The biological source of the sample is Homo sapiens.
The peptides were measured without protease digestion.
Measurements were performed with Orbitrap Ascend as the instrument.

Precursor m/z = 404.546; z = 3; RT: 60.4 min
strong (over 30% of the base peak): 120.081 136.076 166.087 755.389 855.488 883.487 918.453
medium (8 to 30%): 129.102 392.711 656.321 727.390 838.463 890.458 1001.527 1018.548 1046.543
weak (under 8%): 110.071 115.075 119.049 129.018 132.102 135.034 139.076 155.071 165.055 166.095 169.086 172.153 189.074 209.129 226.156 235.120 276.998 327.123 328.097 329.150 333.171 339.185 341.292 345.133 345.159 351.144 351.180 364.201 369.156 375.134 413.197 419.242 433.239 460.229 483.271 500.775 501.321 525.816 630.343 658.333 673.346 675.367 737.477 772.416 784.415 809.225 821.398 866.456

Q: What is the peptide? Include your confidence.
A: KPMVRDGVYF 0.99

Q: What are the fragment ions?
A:
166.09	y1
329.15	y2
226.16	b2
727.39	b6
364.20	b6(2+)
784.42	b7
392.71	b7(2+)
883.49	b8
1046.54	b9
209.13	b2-17
339.19	b3-18
866.46	b8-17
433.24	b8-18(2+)
855.49	a8
1018.55	a9
656.32	int(PMVRDG)
120.08	imm. F
136.08	imm. Y

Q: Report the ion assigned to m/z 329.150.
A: The peak at m/z 329.150 is the ion y2, which here means the last 2 residues (YF), charge 1+.